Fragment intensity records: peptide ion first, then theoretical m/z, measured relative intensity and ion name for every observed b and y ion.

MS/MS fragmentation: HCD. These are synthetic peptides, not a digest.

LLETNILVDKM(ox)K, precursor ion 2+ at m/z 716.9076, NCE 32
  147.113;80 <y1>
  227.175;1000 <b2>
  294.148;270 <y2>
  356.218;220 <b3>
  422.243;360 <y3>
  457.266;70 <b4>
  488.778;40 <y8^2+>
  537.270;460 <y4>
  539.302;200 <y9^2+>
  571.309;230 <b5>
  603.824;270 <y10^2+>
  636.339;420 <y5>
  660.366;170 <y11^2+>
  684.393;180 <b6>
  749.423;660 <y6>
  797.477;30 <b7>
  862.507;230 <y7>
  976.550;250 <y8>
  1077.597;330 <y9>
  1206.640;350 <y10>
  1319.724;30 <y11>

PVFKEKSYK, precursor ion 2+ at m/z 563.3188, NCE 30
  147.113;240 <y1>
  197.128;530 <b2>
  310.176;70 <y2>
  344.197;90 <b3>
  397.208;100 <y3>
  465.258;280 <y7^2+>
  472.292;40 <b4>
  490.266;60 <b8^2+>
  514.792;220 <y8^2+>
  525.303;120 <y4>
  601.334;80 <b5>
  654.346;180 <y5>
  729.429;60 <b6>
  782.441;270 <y6>
  929.509;1000 <y7>
  979.525;130 <b8>
  1028.578;170 <y8>

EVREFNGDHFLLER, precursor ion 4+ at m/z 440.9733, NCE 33
  175.119;494 <y1>
  209.126;22 <y3^2+>
  304.162;385 <y2>
  385.219;55 <b3>
  407.732;494 <y6^2+>
  417.246;626 <y3>
  465.246;99 <y7^2+>
  493.756;406 <y8^2+>
  511.592;99 <y12^3+>
  514.262;55 <b4>
  530.330;923 <y4>
  544.615;33 <y13^3+>
  550.778;253 <y9^2+>
  624.312;22 <y10^2+>
  677.398;1000 <y5>
  814.457;99 <y6>
  947.422;33 <b8>
  986.505;11 <y8>

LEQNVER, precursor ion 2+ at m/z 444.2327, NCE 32
  175.119;210 <y1>
  243.134;160 <b2>
  304.162;210 <y2>
  403.230;120 <y3>
  517.273;320 <y4>
  645.331;1000 <y5>
  774.374;460 <y6>

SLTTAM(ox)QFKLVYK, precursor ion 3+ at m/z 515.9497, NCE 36
  147.113;780 <y1>
  201.123;1000 <b2>
  310.176;730 <y2>
  403.219;80 <b4>
  409.245;190 <y3>
  522.329;190 <y4>
  536.797;110 <y8^2+>
  572.315;150 <y9^2+>
  650.424;180 <y5>
  673.363;150 <y11^2+>
  797.492;180 <y6>
  925.551;140 <y7>

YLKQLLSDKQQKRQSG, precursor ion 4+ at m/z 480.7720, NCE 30
  163.071;20 <y2>
  277.155;30 <b2>
  323.700;30 <b5^2+>
  380.242;20 <b6^2+>
  387.871;40 <y10^3+>
  405.250;20 <b3>
  425.565;40 <y11^3+>
  447.231;40 <y4>
  463.260;40 <y12^3+>
  480.273;190 <y8^2+>
  481.271;530 <b8^2+>
  533.308;120 <b4>
  537.786;100 <y9^2+>
  548.644;340 <y14^3+>
  575.326;40 <y5>
  581.302;1000 <y10^2+>
  586.339;90 <y15^3+>
  586.672;100 <b14^3+>
  637.844;250 <y11^2+>
  646.392;200 <b5>
  694.386;80 <y12^2+>
  703.385;50 <y6>
  758.416;120 <y13^2+>
  831.443;40 <y7>

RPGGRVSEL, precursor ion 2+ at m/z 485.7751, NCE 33
  132.102;182 <y1>
  262.656;182 <b5^2+>
  355.706;91 <b7^2+>
  407.725;364 <y8^2+>
  420.228;591 <b8^2+>
  447.245;45 <y4>
  717.389;182 <y7>
  814.442;1000 <y8>

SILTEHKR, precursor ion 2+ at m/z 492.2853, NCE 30
  175.119;200 <y1>
  201.123;510 <b2>
  285.161;20 <y4^2+>
  303.214;80 <y2>
  314.207;70 <b3>
  335.685;170 <y5^2+>
  392.227;760 <y6^2+>
  415.255;20 <b4>
  440.273;220 <y3>
  448.769;90 <y7^2+>
  569.315;230 <y4>
  670.363;780 <y5>
  783.447;1000 <y6>
  809.452;40 <b7>

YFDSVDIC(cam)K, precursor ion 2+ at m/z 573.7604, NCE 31
  147.113;40 <y1>
  307.143;490 <y2>
  311.139;140 <b2>
  420.228;200 <y3>
  426.166;70 <b3>
  513.198;10 <b4>
  535.254;220 <y4>
  634.323;110 <y5>
  721.355;290 <y6>
  836.382;1000 <y7>
  983.450;310 <y8>

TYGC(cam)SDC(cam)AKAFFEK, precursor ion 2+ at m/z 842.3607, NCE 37
  147.113;860 <y1>
  265.118;1000 <b2>
  276.155;650 <y2>
  322.140;440 <b3>
  423.224;780 <y3>
  500.750;160 <y8^2+>
  570.292;530 <y4>
  601.779;170 <y10^2+>
  641.329;830 <y5>
  681.794;120 <y11^2+>
  684.229;90 <b6>
  710.305;150 <y12^2+>
  769.424;440 <y6>
  840.461;270 <y7>
  1000.492;370 <y8>
  1114.429;100 <b10>
  1115.519;310 <y9>
  1202.551;420 <y10>
  1362.582;90 <y11>
  1419.603;470 <y12>

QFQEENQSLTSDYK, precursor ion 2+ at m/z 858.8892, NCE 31
  147.113;290 <y1>
  276.134;440 <b2>
  310.176;1000 <y2>
  404.193;210 <b3>
  425.203;290 <y3>
  512.235;670 <y4>
  533.235;50 <b4>
  613.283;900 <y5>
  726.367;370 <y6>
  776.321;30 <b6>
  813.399;830 <y7>
  941.457;250 <y8>
  1055.500;690 <y9>
  1184.543;590 <y10>
  1313.586;570 <y11>
  1441.644;240 <y12>

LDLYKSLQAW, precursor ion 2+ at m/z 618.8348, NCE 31
  205.097;1000 <y1>
  229.118;510 <b2>
  276.134;650 <y2>
  342.202;280 <b3>
  404.193;50 <y3>
  505.266;100 <b4>
  517.277;30 <y4>
  633.361;50 <b5>
  720.393;80 <b6>
  732.404;240 <y6>
  833.477;120 <b7>
  895.467;260 <y7>
  961.535;160 <b8>
  1008.551;200 <y8>
  1032.572;180 <b9>
  1123.578;130 <y9>

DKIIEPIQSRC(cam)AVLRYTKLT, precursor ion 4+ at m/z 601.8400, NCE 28
  120.066;160 <y1>
  233.150;80 <y2>
  244.129;450 <b2>
  357.213;360 <b3>
  470.297;60 <b4>
  504.273;20 <b13^3+>
  590.838;30 <b10^2+>
  594.001;30 <b15^3+>
  599.340;50 <b5>
  602.673;530 <y15^3+>
  645.688;340 <y16^3+>
  683.382;1000 <y17^3+>
  721.077;730 <y18^3+>
  724.737;120 <b18^3+>
  734.409;10 <y12^2+>
  762.431;120 <b19^3+>
  798.438;20 <y13^2+>
  854.980;10 <y14^2+>
  903.506;340 <y15^2+>
  968.028;160 <y16^2+>
  1024.567;20 <b9>

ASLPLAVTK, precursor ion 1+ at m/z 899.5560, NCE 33
  147.113;70 <y1>
  248.160;240 <y2>
  272.160;100 <b3>
  347.229;270 <y3>
  369.213;180 <b4>
  418.266;420 <y4>
  482.297;290 <b5>
  531.350;40 <y5>
  553.334;220 <b6>
  628.403;1000 <y6>
  652.403;60 <b7>
  741.487;100 <y7>
  753.451;20 <b8>
  828.519;20 <y8>